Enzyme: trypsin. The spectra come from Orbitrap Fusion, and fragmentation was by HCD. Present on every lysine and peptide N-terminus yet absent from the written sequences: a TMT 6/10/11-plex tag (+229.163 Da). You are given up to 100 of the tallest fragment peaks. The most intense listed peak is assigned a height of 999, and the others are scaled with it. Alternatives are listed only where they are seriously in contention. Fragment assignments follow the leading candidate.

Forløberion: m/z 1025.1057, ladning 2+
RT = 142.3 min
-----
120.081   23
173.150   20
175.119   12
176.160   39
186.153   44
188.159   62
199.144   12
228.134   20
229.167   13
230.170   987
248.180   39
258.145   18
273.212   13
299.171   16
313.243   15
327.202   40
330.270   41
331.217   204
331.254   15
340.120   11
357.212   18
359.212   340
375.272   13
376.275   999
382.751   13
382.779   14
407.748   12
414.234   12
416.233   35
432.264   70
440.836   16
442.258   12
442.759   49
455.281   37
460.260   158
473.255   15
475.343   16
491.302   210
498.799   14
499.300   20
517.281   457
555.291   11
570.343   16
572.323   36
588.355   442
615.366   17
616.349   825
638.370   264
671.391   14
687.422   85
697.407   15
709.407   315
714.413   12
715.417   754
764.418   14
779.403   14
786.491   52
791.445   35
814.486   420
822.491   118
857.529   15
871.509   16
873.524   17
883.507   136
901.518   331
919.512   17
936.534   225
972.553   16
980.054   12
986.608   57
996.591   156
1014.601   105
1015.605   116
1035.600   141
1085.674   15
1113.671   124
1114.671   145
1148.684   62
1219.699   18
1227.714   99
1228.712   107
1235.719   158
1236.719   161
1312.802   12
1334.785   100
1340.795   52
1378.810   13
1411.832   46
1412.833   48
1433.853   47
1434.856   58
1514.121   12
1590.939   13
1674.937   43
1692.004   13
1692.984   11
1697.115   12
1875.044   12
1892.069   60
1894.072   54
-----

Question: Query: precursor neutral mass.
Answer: Neutral mass = 2 × (m/z − 1.00728) = 2048.197 Da.

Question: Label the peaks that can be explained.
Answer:
ion	m/z
y1 +K	376.275
y2 +D	491.302
y3 +F	638.370
y4 +A	709.407
y5 +L	822.491
y6 +N	936.534
y7 +V	1035.600
y8 +L	1148.684
y9 +S	1235.719
y10 +V	1334.785
y11 +V	1433.853
b1 +E	359.212
b2 +T	460.260
b3 +G	517.281
b4 +V	616.349
b5 +V	715.417
b6 +V	814.486
b7 +S	901.518
b8 +L	1014.601
b9 +V	1113.671
b10 +N	1227.714
b11 +L	1340.795
b12 +A	1411.832
y6-NH3	919.512
b5-H2O	697.407
b7-H2O	883.507
b8-H2O	996.591
a1	331.217
a2	432.264
a4	588.355
a5	687.422
a6	786.491
a7	873.524
a8	986.608
a9	1085.674
a11	1312.802
internal-VV	199.144
internal-NL	228.134
internal-TGV	258.145
internal-NLA	299.171
internal-LVN	327.202
internal-TGVV	357.212
internal-SLVN	414.234
Imm-F	120.081
intact tag	230.170
b8 M+1	1015.605
b9 M+1	1114.671
b10 M+1	1228.712
y9 M+1	1236.719
b12 M+1	1412.833
y11 M+1	1434.856

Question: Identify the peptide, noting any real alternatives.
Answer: ETGVVVSLVNLAFDK [0.99]